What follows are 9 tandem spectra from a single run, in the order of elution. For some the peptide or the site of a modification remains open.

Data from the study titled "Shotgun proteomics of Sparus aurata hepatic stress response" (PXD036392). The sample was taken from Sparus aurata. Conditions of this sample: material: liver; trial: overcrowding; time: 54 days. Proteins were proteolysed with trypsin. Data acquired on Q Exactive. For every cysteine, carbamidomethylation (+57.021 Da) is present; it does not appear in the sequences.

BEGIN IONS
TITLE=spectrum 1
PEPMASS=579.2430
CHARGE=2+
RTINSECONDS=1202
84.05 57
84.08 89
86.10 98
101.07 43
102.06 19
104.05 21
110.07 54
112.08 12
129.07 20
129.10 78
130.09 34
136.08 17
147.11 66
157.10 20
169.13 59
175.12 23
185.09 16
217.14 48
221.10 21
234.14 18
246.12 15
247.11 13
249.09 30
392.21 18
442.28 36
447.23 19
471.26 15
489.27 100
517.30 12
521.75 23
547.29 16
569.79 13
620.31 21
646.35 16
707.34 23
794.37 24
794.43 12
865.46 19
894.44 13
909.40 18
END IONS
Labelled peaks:
y1	147.11
y2	234.14
y4	392.21
y5	489.27
y6	620.31
y7	707.34
y8	794.37
y9	909.40
b2	249.09
y1-H2O	129.10
y1-NH3	130.09
y5-H2O	471.26
b2-CH4SO	185.09
a2	221.10
immonium K-NH3	84.08
immonium M	104.05
Proposed peptides:
#1 M[+15.9949]TDSSMPSASK | 99%

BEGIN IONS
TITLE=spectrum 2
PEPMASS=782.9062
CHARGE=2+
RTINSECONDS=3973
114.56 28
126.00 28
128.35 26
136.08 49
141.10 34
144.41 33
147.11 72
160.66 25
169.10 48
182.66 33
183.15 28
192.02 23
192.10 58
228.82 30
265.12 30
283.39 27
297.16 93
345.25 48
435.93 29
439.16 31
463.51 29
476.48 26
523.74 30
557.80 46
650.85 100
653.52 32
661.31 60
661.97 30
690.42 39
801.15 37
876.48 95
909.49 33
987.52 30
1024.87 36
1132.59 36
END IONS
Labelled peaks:
y1	147.11
y3	345.25
y6	690.42
y8	876.48
y10	1132.59
y12++	650.85
b2	265.12
y9-NH3	987.52
y10-H2O++	557.80
PAQ internal	297.16
immonium Y	136.08
Proposed peptides:
#1 YTPAQQGEMTIVVK | 90%

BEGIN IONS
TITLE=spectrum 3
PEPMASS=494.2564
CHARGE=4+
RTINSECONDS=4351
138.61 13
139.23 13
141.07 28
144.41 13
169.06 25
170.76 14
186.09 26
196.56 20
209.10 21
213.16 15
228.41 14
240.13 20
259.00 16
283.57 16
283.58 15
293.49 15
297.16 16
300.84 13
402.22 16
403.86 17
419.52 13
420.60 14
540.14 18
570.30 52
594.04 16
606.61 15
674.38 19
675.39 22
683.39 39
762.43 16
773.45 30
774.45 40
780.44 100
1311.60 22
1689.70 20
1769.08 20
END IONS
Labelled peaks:
y4	570.30
y5	683.39
y6	780.44
b2	186.09
y6-H2O	762.43
b2-NH3	169.06
Proposed peptides:
#1 ANIGDAHAMGQKPITFFR | 60%

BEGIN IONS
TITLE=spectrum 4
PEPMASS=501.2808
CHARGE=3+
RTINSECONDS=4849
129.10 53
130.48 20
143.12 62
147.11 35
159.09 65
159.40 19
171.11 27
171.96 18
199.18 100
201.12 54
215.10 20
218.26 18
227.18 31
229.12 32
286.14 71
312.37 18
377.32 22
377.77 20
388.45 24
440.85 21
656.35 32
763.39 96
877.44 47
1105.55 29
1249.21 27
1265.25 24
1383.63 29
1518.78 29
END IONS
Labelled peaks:
y1	147.11
y6	763.39
y7	877.44
y9	1105.55
b2	227.18
y1-H2O	129.10
a2	199.18
AVD internal	286.14
Proposed peptides:
#1 IIAVDINPDKFEK | 90%

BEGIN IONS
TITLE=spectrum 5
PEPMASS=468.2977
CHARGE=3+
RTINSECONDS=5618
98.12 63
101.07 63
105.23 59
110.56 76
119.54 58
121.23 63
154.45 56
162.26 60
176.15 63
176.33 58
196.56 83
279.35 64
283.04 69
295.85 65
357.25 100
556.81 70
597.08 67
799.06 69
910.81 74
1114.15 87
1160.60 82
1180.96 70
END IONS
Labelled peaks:
y3	357.25
immonium Q	101.07
Proposed peptides:
#1 VGVVSQLLIHPLK | 60%

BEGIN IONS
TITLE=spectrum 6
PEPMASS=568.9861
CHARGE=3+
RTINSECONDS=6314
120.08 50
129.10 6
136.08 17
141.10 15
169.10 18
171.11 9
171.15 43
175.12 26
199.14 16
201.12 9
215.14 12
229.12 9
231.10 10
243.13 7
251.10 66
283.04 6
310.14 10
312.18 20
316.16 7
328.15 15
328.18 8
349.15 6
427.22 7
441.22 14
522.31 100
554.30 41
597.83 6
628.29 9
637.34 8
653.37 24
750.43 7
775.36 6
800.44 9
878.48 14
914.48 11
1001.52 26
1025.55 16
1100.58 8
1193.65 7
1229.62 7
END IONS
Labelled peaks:
y1	175.12
y4	522.31
y5	637.34
y6	750.43
y7	878.48
y8	1025.55
y10	1193.65
b2	199.14
b3	328.18
a2	171.15
AP-CO internal	141.10
AP internal	169.10
VE-CO internal	201.12
EI-CO internal	215.14
VE internal	229.12
EI internal	243.13
PAF internal	316.16
immonium F	120.08
Proposed peptides:
#1 VVEIAPAFQLDPHLR | 98%
Likely interfering peptide: DYPTEVSNFVLEHR (3+), giving y2 312.18, y3 441.22, y4 554.30, y5 653.37, y6 800.44, y7 914.48, y8 1001.52, y9 1100.58, y10 1229.62

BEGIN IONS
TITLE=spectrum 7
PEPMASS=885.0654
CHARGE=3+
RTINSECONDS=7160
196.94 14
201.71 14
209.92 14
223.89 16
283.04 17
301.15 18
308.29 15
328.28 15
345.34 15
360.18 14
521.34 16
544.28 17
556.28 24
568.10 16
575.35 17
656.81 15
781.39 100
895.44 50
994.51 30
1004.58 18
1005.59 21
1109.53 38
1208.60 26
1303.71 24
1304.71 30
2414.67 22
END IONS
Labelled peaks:
y6	556.28
y8	781.39
y9	895.44
y10	994.51
y11	1109.53
y12	1208.60
Proposed peptides:
#1 DGWGDGGNAWGLMQVDVNPQGGGHTK | 60%

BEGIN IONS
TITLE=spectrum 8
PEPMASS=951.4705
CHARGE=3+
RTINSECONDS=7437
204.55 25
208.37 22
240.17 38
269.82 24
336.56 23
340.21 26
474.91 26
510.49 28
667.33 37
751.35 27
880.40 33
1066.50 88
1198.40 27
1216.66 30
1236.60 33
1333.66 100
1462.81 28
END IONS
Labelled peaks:
y7	751.35
y8	880.40
y10	1066.50
y12	1236.60
y13	1333.66
y13++	667.33
Proposed peptides:
#1 VSGELFAQAPVQEYPGISVETVSDSSR | 60%

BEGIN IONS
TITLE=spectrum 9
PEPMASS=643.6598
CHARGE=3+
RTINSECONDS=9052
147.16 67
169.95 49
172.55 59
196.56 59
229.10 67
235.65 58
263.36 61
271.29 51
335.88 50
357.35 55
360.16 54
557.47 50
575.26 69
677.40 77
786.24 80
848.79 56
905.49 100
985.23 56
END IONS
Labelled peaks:
y6	677.40
y8	905.49
b3	360.16
PMFQA internal	575.26
Proposed peptides:
#1 MLDFEQFLPMFQAIAK | 60%